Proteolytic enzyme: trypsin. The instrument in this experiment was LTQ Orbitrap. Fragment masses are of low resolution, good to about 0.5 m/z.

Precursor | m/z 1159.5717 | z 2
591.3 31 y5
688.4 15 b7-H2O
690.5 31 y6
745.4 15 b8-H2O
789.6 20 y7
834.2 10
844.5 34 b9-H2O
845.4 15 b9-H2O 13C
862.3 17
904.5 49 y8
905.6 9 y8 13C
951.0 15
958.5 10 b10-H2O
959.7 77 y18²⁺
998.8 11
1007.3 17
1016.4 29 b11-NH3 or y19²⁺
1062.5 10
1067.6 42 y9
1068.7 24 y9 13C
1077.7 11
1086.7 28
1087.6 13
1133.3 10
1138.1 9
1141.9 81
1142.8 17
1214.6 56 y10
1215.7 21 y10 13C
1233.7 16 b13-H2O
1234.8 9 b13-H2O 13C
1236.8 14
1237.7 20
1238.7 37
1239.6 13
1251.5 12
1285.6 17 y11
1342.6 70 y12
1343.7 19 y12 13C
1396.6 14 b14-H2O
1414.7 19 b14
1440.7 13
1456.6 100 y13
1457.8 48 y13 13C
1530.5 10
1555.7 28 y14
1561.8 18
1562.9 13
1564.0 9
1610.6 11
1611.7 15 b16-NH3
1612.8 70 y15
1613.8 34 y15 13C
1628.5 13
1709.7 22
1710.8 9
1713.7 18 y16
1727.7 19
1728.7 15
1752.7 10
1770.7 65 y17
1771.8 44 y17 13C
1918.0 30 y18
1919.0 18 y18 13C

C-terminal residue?
Lysine (K).

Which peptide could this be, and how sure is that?
1. MGVIFGTGVNGAFYDVVSDIEK (confidence 0.99)

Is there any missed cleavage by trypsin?
Zero.